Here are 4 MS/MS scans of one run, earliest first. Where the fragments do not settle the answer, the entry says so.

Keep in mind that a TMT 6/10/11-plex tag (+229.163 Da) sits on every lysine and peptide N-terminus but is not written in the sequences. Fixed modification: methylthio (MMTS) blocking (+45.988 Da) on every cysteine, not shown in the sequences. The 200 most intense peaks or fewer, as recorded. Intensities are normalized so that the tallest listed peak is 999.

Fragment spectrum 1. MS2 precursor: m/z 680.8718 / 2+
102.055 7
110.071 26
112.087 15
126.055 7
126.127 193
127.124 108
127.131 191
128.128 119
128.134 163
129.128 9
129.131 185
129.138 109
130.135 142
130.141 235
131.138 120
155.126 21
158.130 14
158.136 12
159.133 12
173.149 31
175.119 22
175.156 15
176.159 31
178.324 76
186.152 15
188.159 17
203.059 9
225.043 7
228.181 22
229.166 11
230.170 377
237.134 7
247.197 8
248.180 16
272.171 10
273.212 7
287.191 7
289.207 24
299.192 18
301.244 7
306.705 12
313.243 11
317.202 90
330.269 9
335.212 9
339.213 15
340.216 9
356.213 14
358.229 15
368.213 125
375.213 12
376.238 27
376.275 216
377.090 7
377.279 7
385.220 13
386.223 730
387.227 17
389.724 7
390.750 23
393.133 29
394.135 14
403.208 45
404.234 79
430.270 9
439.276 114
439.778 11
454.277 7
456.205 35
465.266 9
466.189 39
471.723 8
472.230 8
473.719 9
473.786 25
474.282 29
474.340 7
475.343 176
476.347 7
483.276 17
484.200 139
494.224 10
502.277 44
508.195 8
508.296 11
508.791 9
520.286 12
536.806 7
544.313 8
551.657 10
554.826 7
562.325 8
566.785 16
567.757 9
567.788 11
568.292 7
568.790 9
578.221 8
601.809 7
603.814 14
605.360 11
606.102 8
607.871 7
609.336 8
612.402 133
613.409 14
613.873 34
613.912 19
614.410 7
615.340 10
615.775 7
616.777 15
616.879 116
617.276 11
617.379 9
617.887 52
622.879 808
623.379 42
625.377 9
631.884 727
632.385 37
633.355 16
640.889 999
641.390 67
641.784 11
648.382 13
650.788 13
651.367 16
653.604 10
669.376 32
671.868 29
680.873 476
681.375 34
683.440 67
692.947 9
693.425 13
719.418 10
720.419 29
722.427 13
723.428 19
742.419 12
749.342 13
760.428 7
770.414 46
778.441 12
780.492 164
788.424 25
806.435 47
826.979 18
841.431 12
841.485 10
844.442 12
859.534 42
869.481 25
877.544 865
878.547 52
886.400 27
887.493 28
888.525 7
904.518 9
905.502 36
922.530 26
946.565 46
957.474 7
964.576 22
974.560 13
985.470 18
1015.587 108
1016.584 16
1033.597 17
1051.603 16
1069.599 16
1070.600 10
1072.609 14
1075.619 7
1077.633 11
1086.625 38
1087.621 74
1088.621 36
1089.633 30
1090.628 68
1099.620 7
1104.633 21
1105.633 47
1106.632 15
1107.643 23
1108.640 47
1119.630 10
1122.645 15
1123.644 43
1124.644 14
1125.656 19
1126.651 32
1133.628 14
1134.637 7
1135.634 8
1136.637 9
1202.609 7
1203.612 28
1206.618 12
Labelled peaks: 110.071 (H immonium); 126.127 (reporter); 127.124 (reporter); 127.131 (reporter); 128.128 (reporter); 128.134 (reporter); 129.128 (reporter); 129.131 (reporter); 129.138 (reporter); 130.135 (reporter); 130.141 (reporter); 131.138 (reporter); 230.170 (whole tag); 237.134 (int. HV); 289.207 (a1); 317.202 (b1); 376.275 (y1); 377.279 (y1+i); 386.223 (b2-H3PO4); 387.227 (b2-H3PO4+i); 390.750 (y5^2); 403.208 (int. PPAH); 439.276 (y6^2); 439.778 (y6^2+i); 456.205 (a2); 466.189 (b2-H2O); 473.786 (y7-H3PO4^2); 475.343 (y2); 476.347 (y2+i); 483.276 (b3-H3PO4); 484.200 (b2); 502.277 (int. PPAHV); 612.402 (y3); 613.409 (y3+i); 614.410 (y3+2i); 631.884 (precursor-H3PO4^2); 632.385 (precursor-H3PO4^2+i); 651.367 (b5-H3PO4); 671.868 (precursor-H2O^2); 680.873 (precursor^2); 681.375 (precursor^2+i); 683.440 (y4); 749.342 (b5); 780.492 (y5); 788.424 (b6-H3PO4); 877.544 (y6); 878.547 (y6+i); 886.400 (b6); 887.493 (b7-H3PO4); 946.565 (y7-H3PO4); 957.474 (a7); 985.470 (b7)
Top hit: SS[Phospho]PPAHVK (very strong, 99%)
Elemental formula: C52[13C]8H100N13[15N]2O18P
Order taken from the database: none

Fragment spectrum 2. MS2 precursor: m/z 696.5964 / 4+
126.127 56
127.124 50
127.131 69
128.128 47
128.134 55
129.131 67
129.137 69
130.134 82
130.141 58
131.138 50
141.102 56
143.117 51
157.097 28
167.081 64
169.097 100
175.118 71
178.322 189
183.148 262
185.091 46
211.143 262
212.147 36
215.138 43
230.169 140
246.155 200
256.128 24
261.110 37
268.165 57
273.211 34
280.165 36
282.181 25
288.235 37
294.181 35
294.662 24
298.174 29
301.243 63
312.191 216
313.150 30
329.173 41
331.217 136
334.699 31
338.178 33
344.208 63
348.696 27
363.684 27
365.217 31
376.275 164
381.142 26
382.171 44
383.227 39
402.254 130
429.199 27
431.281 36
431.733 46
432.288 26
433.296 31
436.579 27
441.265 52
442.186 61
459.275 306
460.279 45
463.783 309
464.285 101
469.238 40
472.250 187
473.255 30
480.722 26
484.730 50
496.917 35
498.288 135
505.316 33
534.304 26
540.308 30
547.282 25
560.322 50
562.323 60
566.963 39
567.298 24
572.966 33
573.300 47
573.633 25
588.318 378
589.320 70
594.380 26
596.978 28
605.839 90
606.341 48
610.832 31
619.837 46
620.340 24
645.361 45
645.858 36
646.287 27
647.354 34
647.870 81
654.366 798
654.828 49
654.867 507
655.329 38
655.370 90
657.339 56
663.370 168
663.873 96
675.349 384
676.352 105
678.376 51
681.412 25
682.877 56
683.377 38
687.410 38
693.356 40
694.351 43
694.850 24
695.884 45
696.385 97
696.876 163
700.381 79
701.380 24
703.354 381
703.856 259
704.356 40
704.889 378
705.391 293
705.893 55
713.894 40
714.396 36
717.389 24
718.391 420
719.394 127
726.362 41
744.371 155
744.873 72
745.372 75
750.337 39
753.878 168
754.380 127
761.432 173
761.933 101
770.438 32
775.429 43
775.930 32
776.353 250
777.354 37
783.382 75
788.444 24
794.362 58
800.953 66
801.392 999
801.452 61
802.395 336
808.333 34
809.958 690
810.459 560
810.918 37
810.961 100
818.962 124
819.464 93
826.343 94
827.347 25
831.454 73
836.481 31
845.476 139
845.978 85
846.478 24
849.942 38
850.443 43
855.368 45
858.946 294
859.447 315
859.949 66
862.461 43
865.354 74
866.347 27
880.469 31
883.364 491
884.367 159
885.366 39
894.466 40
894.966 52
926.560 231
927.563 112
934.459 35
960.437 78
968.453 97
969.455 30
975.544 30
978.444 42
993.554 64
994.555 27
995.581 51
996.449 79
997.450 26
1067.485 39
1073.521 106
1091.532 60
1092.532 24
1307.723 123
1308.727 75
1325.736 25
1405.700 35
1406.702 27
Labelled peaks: 126.127 (reporter); 127.124 (reporter); 127.131 (reporter); 128.128 (reporter); 128.134 (reporter); 129.131 (reporter); 129.137 (reporter); 130.134 (reporter); 130.141 (reporter); 131.138 (reporter); 141.102 (int. AP-CO); 157.097 (int. PS-CO); 167.081 (int. PS-H2O); 169.097 (int. AP); 175.118 (y1); 183.148 (int. PL-CO); 185.091 (int. PS); 211.143 (int. PL); 212.147 (int. PL+i); 215.138 (int. LT); 230.169 (whole tag); 246.155 (y2); 282.181 (int. IAP); 294.181 (int. PLT-H2O); 312.191 (int. PLT); 313.150 (int. PSQ); 331.217 (b1); 383.227 (int. APLT); 431.281 (a2); 441.265 (b2-H2O); 459.275 (b2); 460.279 (b2+i); 463.783 (y6^2); 464.285 (y6^2+i); 469.238 (y10^3); 472.250 (y4); 473.255 (y4+i); 547.282 (y7^2); 560.322 (a3); 562.323 (y8-H3PO4^2); 572.966 (y13^3); 573.300 (y13^3+i); 573.633 (y13^3+2i); 588.318 (b3); 589.320 (b3+i); 605.839 (y9-H3PO4^2); 606.341 (y9-H3PO4^2+i); 647.354 (a4); 654.366 (y10-H3PO4^2); 654.828 (y9^2); 654.867 (y10-H3PO4^2+i); 655.329 (y9^2+i); 655.370 (y10-H3PO4^2+2i); 657.339 (b4-H2O); 675.349 (b4); 676.352 (b4+i); 681.412 (int. PKPE); 694.351 (y10-H2O^2); 694.850 (y10-H2O^2+i); 703.354 (y10^2); 703.856 (y10^2+i); 704.356 (y10^2+2i); 704.889 (y11-H3PO4^2); 705.391 (y11-H3PO4^2+i); 705.893 (y11-H3PO4^2+2i); 753.878 (y11^2); 754.380 (y11^2+i); 761.432 (y12-H3PO4^2); 761.933 (y12-H3PO4^2+i); 809.958 (y13-H3PO4^2); 810.459 (y13-H3PO4^2+i); 810.961 (y13-H3PO4^2+2i); 845.476 (y14-H3PO4^2); 845.978 (y14-H3PO4^2+i); 846.478 (y14-H3PO4^2+2i); 849.942 (y13-H2O^2); 850.443 (y13-H2O^2+i); 858.946 (y13^2); 859.447 (y13^2+i); 859.949 (y13^2+2i); 894.466 (y14^2); 894.966 (y14^2+i); 926.560 (y6); 927.563 (y6+i); 934.459 (int. PSQS[Phospho]PK); 995.581 (y7-H3PO4); 1307.723 (y10-H3PO4); 1308.727 (y10-H3PO4+i); 1405.700 (y10); 1406.702 (y10+i)
Top hit: TQESCGIAPLTPSQS[Phospho]PKPEAR as its M+2 isotope (very strong, 99%)
Elemental formula: C109[13C]8H196N29[15N]2O40PS2
Order taken from the database: C5-I7, P9-L10, S13-Q14, P16-K17, P18-E19

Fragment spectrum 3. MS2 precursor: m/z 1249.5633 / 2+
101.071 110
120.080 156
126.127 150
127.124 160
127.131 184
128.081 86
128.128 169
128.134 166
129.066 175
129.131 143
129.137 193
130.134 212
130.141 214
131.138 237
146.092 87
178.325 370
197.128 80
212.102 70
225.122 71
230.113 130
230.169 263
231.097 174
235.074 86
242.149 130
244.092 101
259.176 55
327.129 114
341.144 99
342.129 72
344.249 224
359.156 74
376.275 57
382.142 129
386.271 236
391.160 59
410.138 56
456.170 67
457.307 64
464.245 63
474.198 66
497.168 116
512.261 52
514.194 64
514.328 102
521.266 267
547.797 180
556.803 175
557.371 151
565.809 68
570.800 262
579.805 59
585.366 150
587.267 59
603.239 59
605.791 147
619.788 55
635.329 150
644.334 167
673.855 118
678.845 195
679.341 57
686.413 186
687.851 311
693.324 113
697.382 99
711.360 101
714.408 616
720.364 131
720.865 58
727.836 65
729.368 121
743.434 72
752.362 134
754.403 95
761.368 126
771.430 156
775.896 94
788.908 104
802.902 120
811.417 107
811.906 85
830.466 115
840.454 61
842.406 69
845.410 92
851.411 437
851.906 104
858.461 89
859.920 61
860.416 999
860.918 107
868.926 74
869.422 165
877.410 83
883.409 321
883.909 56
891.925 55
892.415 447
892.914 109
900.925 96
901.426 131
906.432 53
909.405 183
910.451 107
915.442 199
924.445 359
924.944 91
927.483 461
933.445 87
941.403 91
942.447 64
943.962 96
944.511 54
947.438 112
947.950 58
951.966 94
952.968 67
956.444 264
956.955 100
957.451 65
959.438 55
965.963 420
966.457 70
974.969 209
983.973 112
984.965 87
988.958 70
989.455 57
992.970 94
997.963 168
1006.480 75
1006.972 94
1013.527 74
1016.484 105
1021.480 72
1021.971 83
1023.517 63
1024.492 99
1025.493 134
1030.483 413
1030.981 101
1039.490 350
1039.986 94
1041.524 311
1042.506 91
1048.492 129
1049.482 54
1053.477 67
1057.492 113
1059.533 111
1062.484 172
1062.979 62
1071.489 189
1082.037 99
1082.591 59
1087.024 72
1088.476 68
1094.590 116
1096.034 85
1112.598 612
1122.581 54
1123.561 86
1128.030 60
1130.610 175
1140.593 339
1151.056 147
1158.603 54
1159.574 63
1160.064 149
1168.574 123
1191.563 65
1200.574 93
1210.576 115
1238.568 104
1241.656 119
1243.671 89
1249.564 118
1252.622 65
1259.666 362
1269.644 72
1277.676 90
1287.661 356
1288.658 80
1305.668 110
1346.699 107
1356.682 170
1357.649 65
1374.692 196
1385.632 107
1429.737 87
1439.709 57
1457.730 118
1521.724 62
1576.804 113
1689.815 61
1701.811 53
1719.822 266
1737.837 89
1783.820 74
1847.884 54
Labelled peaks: 101.071 (Q immonium); 120.080 (F immonium); 126.127 (reporter); 127.124 (reporter); 127.131 (reporter); 128.128 (reporter); 128.134 (reporter); 129.066 (y1-H2O); 129.131 (reporter); 129.137 (reporter); 130.134 (reporter); 130.141 (reporter); 131.138 (reporter); 230.169 (whole tag); 242.149 (y2-H2O); 382.142 (int. FSM[Oxidation]); 386.271 (b1); 391.160 (int. FDQ); 410.138 (int. M[Oxidation]FD); 457.307 (b2); 497.168 (int. SM[Oxidation]FD); 514.328 (b3); 557.371 (a4); 570.800 (b10-H3PO4^2); 585.366 (b4); 619.788 (b10^2); 644.334 (b11-H3PO4^2); 686.413 (a5); 687.851 (b12-H3PO4^2); 693.324 (b11^2); 697.382 (b5-NH3); 714.408 (b5); 727.836 (b12-H2O^2); 743.434 (a6); 754.403 (b6-NH3); 761.368 (b13-H3PO4^2); 771.430 (b6); 840.454 (b7-H3PO4); 892.415 (b15-H3PO4^2); 892.914 (b15-H3PO4^2+i); 927.483 (b8-H3PO4); 941.403 (b15^2); 956.444 (b16-H3PO4^2); 1041.524 (b9-H3PO4); 1049.482 (y9-CH4SO); 1140.593 (b10-H3PO4); 1200.574 (precursor-H3PO4^2); 1210.576 (a10); 1238.568 (b10); 1249.564 (precursor^2); 1287.661 (b11-H3PO4); 1288.658 (b11-H3PO4+i); 1357.649 (a11); 1374.692 (b12-H3PO4); 1385.632 (b11); 1521.724 (b13-H3PO4); 1783.820 (b15-H3PO4)
Top hit: RAGAEGS[Phospho]SNVFSM[Oxidation]FDQTQIQ (weak, 55%); alternatively RAGAEGSS[Phospho]NVFSM[Oxidation]FDQTQIQ (weak, 45%)
The peaks do not settle the modification site.

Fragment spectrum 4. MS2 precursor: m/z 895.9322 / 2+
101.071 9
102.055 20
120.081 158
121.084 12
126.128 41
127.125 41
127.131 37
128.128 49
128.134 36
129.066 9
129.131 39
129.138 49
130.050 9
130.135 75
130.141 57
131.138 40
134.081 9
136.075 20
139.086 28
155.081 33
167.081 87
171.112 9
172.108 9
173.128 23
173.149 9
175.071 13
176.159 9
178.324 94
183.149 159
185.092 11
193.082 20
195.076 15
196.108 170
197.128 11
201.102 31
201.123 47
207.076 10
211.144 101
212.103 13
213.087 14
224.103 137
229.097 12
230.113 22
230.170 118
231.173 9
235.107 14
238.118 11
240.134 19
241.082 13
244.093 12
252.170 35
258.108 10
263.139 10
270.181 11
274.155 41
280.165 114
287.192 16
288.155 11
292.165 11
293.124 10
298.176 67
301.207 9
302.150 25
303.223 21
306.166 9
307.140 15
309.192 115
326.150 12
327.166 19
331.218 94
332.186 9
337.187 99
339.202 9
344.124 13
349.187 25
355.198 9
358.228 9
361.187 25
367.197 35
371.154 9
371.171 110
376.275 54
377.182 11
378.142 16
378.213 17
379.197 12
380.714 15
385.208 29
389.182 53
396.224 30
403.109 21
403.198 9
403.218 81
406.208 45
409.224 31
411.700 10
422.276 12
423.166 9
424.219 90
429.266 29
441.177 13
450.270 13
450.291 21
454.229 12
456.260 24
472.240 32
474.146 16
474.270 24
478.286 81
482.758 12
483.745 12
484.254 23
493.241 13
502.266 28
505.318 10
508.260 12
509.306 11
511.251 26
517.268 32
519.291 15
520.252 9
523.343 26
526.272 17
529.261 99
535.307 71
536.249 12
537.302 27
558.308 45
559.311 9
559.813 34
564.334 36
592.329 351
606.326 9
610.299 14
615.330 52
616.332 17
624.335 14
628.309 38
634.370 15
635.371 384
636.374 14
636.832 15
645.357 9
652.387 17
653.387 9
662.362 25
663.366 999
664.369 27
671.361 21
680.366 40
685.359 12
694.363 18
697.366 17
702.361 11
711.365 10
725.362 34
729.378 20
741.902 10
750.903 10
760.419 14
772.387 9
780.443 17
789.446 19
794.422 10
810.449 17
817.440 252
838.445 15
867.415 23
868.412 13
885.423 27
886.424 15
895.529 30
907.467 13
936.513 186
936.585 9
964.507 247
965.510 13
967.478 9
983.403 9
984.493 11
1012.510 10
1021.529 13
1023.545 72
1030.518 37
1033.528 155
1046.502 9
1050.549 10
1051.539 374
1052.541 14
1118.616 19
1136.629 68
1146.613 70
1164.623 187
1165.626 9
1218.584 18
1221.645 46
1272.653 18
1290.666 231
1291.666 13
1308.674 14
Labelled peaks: 101.071 (int. GA-CO); 120.081 (F immonium); 121.084 (F immonium+i); 126.128 (reporter); 127.125 (reporter); 127.131 (reporter); 128.128 (reporter); 128.134 (reporter); 129.066 (int. GA); 129.131 (reporter); 129.138 (reporter); 130.135 (reporter); 130.141 (reporter); 131.138 (reporter); 155.081 (int. PG); 171.112 (int. LG); 173.128 (int. SL-CO); 175.071 (y2-H2O); 183.149 (int. PL-CO); 193.082 (y2); 201.123 (int. SL); 211.144 (int. PL); 230.170 (whole tag); 231.173 (whole tag+i); 235.107 (int. FS); 280.165 (int. PLS-H2O); 288.155 (y3-H2O); 298.176 (int. PLS); 302.150 (int. PGF); 303.223 (a1); 306.166 (y3); 331.218 (b1); 378.142 (int. S[Phospho]PL); 385.208 (y4-H2O); 389.182 (int. PGFS); 403.218 (y4); 450.291 (a2); 472.240 (y5-H3PO4); 478.286 (b2); 502.266 (int. PGFSL); 529.261 (y6-H3PO4); 535.307 (b3); 564.334 (a4); 592.329 (b4); 635.371 (a5); 636.374 (a5+i); 645.357 (b5-H2O); 663.366 (b5); 664.369 (b5+i); 729.378 (y8-H3PO4); 760.419 (b6); 789.446 (a7); 817.440 (b7); 936.513 (a8); 964.507 (b8); 965.510 (b8+i); 1023.545 (a9); 1030.518 (y11-H3PO4); 1033.528 (b9-H2O); 1051.539 (b9); 1052.541 (b9+i); 1136.629 (a10); 1146.613 (b10-H2O); 1164.623 (b10); 1165.626 (b10+i); 1221.645 (b11); 1290.666 (b12-H3PO4); 1291.666 (b12-H3PO4+i)
Top hit: TFGGAPGFSLGS[Phospho]PLSS (very strong, 99%)
Elemental formula: C75[13C]4H121N17[15N]O27P
Order taken from the database: none

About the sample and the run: Sample origin: Mus musculus. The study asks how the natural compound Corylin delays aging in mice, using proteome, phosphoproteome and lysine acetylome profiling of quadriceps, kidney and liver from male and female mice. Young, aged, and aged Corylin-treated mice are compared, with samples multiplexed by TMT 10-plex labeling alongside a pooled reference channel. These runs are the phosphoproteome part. The sample: strain: C57BL/6J; material: quadriceps muscle; extract: TiO2 phosphopeptide enrichment (acetyl-lysine flow-through); sex: female; mixed groups: young, aged, aged + Corylin, pooled reference. Proteolytic enzyme: trypsin. The measurements were made on Orbitrap Fusion Lumos.